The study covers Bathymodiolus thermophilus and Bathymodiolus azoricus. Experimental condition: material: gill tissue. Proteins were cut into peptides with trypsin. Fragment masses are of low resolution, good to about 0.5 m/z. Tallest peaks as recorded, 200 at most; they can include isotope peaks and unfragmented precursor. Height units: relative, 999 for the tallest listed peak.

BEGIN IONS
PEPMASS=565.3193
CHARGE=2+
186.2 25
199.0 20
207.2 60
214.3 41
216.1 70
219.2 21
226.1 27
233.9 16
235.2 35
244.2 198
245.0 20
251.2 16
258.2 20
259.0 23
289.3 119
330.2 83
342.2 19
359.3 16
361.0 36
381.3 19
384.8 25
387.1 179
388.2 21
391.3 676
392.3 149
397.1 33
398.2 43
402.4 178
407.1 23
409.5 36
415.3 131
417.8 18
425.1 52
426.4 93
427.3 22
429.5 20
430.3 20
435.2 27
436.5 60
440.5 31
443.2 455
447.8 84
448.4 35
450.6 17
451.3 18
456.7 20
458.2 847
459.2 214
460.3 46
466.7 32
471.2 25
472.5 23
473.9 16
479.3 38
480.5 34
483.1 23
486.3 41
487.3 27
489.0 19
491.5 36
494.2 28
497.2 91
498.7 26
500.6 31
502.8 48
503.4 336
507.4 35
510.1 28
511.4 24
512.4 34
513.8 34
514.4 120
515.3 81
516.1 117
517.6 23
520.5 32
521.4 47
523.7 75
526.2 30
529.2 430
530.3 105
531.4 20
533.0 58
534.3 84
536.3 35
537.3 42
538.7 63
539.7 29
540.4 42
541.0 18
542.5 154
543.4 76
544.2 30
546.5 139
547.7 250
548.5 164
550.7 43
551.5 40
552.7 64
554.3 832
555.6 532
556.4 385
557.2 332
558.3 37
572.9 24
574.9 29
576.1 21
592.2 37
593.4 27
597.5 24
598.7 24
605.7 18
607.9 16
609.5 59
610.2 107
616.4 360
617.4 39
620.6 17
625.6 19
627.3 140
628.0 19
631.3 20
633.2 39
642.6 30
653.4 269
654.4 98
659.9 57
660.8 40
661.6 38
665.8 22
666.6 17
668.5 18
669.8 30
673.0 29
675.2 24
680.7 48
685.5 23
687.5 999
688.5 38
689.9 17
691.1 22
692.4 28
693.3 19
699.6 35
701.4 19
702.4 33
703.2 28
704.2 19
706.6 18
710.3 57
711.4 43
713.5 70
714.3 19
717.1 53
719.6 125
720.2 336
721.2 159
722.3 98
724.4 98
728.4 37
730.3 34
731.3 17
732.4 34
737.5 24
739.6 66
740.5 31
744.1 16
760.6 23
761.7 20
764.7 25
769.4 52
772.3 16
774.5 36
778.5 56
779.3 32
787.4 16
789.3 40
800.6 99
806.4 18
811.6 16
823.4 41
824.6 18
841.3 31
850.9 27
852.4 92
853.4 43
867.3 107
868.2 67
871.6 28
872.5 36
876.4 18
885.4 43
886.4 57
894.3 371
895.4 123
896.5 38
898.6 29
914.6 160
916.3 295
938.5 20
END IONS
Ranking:
1) TNNIALTINR (prob. 0.99)
Modified residues: none
Elemental formula: C47H84N16O16
Calculated mass: 1128.6251 Da
Matched intensity: 25%
Backbone bonds with an ion: 7 of 9
Observed mass: 1128.624 Da
Order taken from the database: T1-N2, N9-R10
Ion assignments:
289.3  y2
330.2  b3
402.4  y3
415.3  a4
443.2  b4
458.2  y8++
497.2  b5-NH3
503.4  y4
514.4  b5
616.4  y5
617.4  y5 isotope
627.3  b6
687.5  y6
688.5  y6 isotope
800.6  y7
914.6  y8